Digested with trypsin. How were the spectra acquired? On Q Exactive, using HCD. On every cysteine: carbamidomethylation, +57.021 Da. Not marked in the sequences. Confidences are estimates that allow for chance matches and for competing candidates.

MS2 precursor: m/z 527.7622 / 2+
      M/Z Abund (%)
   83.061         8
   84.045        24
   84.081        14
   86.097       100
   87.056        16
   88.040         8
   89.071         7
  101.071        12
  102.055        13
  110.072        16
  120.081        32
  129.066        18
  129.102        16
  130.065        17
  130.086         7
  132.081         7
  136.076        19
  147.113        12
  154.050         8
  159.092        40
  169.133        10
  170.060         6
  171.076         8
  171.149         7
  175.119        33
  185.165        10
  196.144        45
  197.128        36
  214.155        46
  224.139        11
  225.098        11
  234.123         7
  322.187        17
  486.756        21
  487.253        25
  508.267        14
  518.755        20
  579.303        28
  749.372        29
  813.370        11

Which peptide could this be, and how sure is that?
QISM[+15.9949]AWFR
Confidence: 99%

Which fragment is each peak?
* 84.045 = Imm-Q-NH3
* 86.097 = Imm-L/I
* 101.071 = a1
* 120.081 = Imm-F
* 159.092 = Imm-W
* 175.119 = y1
* 214.155 = a2
* 224.139 = b2-H2O
* 322.187 = y2
* 508.267 = y3
* 518.755 = precursor-H2O++
* 579.303 = y4
* 749.372 = y6-CH4SO
* 813.370 = y6

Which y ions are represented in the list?
y1, y2, y3, y4 and y6.

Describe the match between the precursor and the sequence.
The mass error is +3.1 ppm, as the calculated m/z is 527.7606.